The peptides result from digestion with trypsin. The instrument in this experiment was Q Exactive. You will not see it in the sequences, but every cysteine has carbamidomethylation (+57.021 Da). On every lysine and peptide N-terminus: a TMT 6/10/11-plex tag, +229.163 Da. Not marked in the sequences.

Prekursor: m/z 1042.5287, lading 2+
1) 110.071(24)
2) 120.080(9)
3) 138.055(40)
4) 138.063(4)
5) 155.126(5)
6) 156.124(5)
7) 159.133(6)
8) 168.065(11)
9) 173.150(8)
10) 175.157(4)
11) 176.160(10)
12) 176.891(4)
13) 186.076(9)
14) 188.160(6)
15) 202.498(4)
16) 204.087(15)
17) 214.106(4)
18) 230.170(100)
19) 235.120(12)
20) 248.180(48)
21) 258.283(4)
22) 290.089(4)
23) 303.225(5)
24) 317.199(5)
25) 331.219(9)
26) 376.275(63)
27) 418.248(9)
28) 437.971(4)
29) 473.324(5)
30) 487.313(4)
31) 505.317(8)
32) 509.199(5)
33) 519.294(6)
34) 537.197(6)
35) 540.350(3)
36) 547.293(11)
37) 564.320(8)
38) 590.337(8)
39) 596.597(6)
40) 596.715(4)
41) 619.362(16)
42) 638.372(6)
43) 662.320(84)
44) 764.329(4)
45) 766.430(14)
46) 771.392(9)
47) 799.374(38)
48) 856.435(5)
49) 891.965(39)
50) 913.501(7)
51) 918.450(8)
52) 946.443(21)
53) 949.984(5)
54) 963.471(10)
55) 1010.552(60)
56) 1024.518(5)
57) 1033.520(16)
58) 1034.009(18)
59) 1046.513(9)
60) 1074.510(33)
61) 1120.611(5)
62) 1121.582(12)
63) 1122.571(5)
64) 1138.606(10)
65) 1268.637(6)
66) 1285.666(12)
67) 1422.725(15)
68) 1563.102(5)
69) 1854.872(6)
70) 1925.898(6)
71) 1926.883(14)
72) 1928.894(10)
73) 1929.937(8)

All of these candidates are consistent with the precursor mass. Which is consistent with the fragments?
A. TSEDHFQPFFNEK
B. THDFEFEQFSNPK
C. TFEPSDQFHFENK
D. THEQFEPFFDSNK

Pick A, TSEDHFQPFFNEK. Per candidate, the matched b and y ions number 16 for A, 3 for B, 4 for C and 2 for D.

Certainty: confident
Marked peaks:
  376.275 y1+
  505.317 y2+
  619.362 y3+
  766.430 y4+
  913.501 y5+
  1010.552 y6+
  1138.606 y7+
  1285.666 y8+
  1422.725 y9+
  331.219 b1+
  418.248 b2+
  547.293 b3+
  662.320 b4+
  799.374 b5+
  946.443 b6+
  1074.510 b7+
  487.313 y2-H2O+
  1120.611 y7-H2O+
  1121.582 y7-NH3+
  1268.637 y8-NH3+
  303.225 a1+
  519.294 a3+
  918.450 a6+
  1046.513 a7+
  1033.520 p-H2O++
  1034.009 p-NH3++
  110.071 imm. H
  120.080 imm. F
  230.170 whole tag